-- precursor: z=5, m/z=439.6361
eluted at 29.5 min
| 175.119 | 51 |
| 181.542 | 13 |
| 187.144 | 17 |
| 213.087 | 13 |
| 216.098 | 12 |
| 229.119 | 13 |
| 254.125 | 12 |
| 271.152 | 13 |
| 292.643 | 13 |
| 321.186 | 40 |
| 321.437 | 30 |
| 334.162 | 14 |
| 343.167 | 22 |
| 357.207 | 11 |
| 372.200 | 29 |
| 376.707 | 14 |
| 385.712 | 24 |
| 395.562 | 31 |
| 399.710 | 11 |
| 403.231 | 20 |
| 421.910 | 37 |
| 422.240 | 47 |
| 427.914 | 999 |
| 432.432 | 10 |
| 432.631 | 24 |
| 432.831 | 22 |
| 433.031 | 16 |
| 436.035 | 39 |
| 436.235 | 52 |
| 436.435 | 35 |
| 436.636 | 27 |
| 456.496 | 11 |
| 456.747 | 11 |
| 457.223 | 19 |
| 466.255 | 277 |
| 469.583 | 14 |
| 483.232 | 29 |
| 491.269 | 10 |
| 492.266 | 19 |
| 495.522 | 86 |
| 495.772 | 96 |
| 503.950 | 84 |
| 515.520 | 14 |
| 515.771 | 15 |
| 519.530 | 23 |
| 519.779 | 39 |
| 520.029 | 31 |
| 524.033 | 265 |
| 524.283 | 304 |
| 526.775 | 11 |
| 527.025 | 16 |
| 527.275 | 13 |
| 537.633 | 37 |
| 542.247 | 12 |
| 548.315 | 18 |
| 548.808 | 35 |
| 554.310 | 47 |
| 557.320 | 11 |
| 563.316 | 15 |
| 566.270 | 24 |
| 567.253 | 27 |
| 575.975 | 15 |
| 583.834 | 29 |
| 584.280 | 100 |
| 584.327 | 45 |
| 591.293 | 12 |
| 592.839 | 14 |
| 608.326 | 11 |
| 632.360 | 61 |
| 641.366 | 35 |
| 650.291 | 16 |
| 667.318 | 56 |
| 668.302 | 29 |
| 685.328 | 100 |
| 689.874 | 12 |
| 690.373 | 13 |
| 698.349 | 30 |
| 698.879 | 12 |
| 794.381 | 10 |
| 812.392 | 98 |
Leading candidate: TNRPDTLDPALMRPGRLDR
Reliability: almost certain, 99%
Next best: none
Monoisotopic mass: 2193.1437 Da; Backbone bonds with an ion: 12 of 18; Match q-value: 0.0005; From protein: 26S proteasome regulatory subunit 7 (PSMC2, P35998); Residues: 321-339; Specificity: one end was not made by the enzyme
Assignments: y1 175.119, int(PD) 213.087, b2 216.098, int(LD) 229.119, int(NR) 271.152, b5^2 292.643, b6-18^2 334.162, b6^2 343.167, y6^2 357.207, b3 372.200, y10^3 395.562, b7^2 399.710, y3 403.231, y11^3 427.914, precursor-18^5 436.035, precursor-17^5 436.235, precursor-17^5 M+1 436.435, precursor-17^5 M+2 436.636, b8^2 457.223, y12^3 466.255, int(NRPD) 483.232, y8-17^2 492.266, y13^3 503.950, y14^3 537.633, int(PDTLD) 542.247, y9-18^2 548.315, y9-17^2 548.808, y9^2 557.320, b5-18 566.270, b5-17 567.253, y15^3 575.975, y10-18^2 583.834, b5 584.280, y10-17^2 584.327, y10^2 592.839, y16^3 608.326, y11-18^2 632.360, y11^2 641.366, b6-18 667.318, b6-17 668.302, b6 685.328, y12-18^2 689.874, y12-18^2 M+1 690.373, y12^2 698.879

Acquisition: The material is from Homo sapiens. Conditions of this sample: treatment: in situ SDA crosslinking with UV; fraction: SEC fraction 10. Digestion: trypsin. The instrument in this experiment was Orbitrap Eclipse.